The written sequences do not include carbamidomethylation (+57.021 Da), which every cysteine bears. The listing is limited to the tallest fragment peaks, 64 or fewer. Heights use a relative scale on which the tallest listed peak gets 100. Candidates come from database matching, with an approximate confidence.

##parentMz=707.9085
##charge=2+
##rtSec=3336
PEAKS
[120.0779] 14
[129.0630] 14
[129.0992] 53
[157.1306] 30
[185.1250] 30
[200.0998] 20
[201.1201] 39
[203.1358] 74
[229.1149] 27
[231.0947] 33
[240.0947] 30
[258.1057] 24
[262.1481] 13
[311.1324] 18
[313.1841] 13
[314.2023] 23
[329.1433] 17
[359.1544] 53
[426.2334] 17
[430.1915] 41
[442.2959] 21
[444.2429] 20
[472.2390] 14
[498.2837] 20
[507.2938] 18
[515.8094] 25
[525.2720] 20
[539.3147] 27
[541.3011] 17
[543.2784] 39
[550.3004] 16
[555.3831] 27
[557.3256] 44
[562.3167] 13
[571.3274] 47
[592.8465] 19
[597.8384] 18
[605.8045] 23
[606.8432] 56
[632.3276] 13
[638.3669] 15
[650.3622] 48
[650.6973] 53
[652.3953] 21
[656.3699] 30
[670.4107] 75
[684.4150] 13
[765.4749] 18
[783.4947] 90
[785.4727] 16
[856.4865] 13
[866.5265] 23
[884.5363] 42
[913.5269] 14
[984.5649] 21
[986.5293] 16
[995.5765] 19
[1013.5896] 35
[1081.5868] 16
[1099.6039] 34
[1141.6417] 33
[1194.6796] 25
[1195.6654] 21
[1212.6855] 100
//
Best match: VEKSILLTEQALA (confidence 99%)
Chemical formula: C63H111N15O21; Matched intensity: 63%; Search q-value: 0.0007; From protein: Extracellular glycoprotein lacritin (LACRT, Q9GZZ8); Residues: 88-100
Fragment matches: 201.12 is a2; 203.14 is y2; 229.11 is b2; 231.09 is internal-TE; 240.09 is internal-EQ-H2O; 258.11 is internal-EQ; 311.13 is internal-EQA-H2O; 313.18 is internal-QAL; 329.14 is internal-EQA; 359.15 is internal-TEQ; 426.23 is b4-H2O; 430.19 is internal-TEQA; 444.24 is b4; 472.24 is internal-LTEQ; 498.28 is b9-H2O++; 507.29 is b9++; 539.31 is b5-H2O; 557.33 is b5; 562.32 is b10-H2O++; 571.33 is b10++; 597.84 is b11-H2O++; 606.84 is b11++; 632.33 is y6; 652.40 is b6-H2O; 670.41 is b6; 765.47 is b7-H2O; 783.49 is b7; 866.53 is b8-H2O; 884.54 is b8; 995.58 is b9-H2O; 1013.59 is b9; 1141.64 is b10; 1194.68 is b11-H2O; 1195.67 is b11-NH3; 1212.69 is b11

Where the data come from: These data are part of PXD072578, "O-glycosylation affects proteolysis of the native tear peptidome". Sampled organism(s): Homo sapiens. Endogenous (native) tear fluid peptides were profiled to characterise circulating O-glycopeptides and how O-glycan proximity affects proteolytic cleavage. Tear fluid from two individual donors and one pooled sample was analysed label-free without enzymatic digestion. Sample conditions: material: tear fluid; extract: endogenous peptides (10 kDa filtrate). Data were acquired on peptides that had not been treated with a protease. Spectra were recorded on Orbitrap Eclipse using HCD fragmentation.